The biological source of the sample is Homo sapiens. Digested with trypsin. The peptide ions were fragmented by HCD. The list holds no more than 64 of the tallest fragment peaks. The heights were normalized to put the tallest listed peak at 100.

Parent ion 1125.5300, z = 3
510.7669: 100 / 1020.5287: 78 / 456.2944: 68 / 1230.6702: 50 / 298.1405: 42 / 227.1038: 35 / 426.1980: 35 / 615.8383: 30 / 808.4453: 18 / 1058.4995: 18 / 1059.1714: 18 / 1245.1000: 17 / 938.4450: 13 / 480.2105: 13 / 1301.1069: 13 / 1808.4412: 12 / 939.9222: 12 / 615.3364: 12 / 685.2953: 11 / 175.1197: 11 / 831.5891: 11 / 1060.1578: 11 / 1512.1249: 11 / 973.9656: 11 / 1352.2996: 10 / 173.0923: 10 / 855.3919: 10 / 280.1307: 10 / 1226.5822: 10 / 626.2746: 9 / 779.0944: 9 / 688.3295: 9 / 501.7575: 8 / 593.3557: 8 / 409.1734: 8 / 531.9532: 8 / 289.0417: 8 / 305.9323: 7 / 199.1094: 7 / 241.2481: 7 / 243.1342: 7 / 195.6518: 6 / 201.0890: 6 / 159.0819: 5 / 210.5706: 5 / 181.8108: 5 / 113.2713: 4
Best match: (ac)-EAPEAQMQGELLEAPSSSSC(cam)PLPDQSHPALR (confidence 60%)
Fragment assignments: 173.0923 internal EA-CO | 175.1197 y(1) | 199.1094 internal PE-CO | 201.0890 internal EA | 227.1038 internal PE | 243.1342 internal EL | 280.1307 internal APE-H2O | 298.1405 internal APE | 426.1980 internal PEAQ | 456.2944 y(4) | 501.7575 y(9)-H2O²⁺ | 510.7669 y(9)²⁺ | 593.3557 y(5) | 615.8383 y(11)²⁺ | 808.4453 y(7) | 1020.5287 y(9) | 1230.6702 y(11)